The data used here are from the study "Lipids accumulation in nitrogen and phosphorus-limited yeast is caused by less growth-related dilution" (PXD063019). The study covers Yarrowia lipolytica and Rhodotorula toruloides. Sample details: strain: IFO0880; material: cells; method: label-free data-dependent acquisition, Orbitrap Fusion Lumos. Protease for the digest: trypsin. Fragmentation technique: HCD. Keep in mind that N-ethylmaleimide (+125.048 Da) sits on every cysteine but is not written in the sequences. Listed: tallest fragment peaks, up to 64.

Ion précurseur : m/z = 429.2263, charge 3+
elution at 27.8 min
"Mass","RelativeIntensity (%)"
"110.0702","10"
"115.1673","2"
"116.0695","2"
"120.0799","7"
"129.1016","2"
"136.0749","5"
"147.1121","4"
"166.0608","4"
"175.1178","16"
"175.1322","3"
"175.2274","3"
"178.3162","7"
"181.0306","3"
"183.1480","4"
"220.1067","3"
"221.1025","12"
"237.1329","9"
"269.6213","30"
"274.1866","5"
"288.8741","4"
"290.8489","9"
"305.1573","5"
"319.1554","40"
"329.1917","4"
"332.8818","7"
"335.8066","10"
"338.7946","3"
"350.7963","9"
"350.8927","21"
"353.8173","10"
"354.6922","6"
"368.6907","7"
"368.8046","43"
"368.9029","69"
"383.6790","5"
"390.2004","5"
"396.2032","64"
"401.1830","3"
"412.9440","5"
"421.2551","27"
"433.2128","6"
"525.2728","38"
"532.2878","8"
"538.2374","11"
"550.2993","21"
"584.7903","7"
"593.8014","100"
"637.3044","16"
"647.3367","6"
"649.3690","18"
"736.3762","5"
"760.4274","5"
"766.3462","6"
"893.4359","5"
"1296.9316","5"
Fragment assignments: 175.1178 -> y1+ +R | 274.1866 -> y2+ +V | 421.2551 -> y3+ +F | 550.2993 -> y4+ +E | 649.3690 -> y5+ +V | 893.4359 -> y7+ +ED | 525.2728 -> y8++ +R | 593.8014 -> y9++ +H | 396.2032 -> y9+++ | 237.1329 -> b2+ +VH | 637.3044 -> b5+ +RED | 319.1554 -> b5++ | 736.3762 -> b6+ +V | 368.6907 -> b6++ | 433.2128 -> b7++ +E | 532.2878 -> y4-H2O+ | 584.7903 -> y9-H2O++ | 538.2374 -> int. HRED | 110.0702 -> imm H | 120.0799 -> imm F
Putative peptide: VHREDVEFVR (confidence 0.99)
PTMs: none
Molecular formula: C56H88N18O17
Calculated monoisotopic mass: 1284.6575 Da
Mass error: -0.3 ppm
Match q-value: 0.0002
Species: Rhodotorula toruloides
Order taken from the database: E4-D5